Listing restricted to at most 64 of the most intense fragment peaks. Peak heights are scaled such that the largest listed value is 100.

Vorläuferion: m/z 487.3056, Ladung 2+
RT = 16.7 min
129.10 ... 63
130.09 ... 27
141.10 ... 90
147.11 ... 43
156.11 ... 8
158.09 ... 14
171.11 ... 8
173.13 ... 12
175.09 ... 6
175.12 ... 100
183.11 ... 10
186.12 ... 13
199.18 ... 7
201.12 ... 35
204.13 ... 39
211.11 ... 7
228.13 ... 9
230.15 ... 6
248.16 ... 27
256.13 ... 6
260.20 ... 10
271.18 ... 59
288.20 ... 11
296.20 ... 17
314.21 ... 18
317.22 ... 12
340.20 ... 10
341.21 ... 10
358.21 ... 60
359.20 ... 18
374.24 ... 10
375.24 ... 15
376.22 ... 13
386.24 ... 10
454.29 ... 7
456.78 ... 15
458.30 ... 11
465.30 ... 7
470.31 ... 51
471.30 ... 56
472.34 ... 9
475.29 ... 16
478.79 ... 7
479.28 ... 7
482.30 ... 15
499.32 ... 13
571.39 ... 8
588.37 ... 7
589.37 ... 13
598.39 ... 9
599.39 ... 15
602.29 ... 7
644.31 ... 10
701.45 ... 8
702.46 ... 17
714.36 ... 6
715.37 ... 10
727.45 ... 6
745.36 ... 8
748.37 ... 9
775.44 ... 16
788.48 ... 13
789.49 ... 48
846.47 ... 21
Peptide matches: {"K[Carbamidomethyl]SLLVQTK": 0.75, "[Carbamidomethyl]-KSLLVQTK": 0.10}
Fragment ions for the leading candidate:
147.11: y1
248.16: y2
376.22: y3
475.29: y4
588.37: y5
701.45: y6
788.48: y7
386.24: b3
499.32: b4
598.39: b5
129.10: y1-H2O
130.09: y1-NH3
230.15: y2-H2O
358.21: y3-H2O
359.20: y3-NH3
256.13: b2-NH3
482.30: b4-NH3
478.79: p-NH3++
296.20: SLL-H2O internal
314.21: SLL internal

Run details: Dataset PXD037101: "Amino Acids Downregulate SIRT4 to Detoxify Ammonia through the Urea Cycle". The material is from Mus musculus. Sample details: material: liver; extract: carbamyl-lysine peptide immunoenrichment. Digested with trypsin. MS instrument: Orbitrap Fusion Lumos | fragmentation: HCD.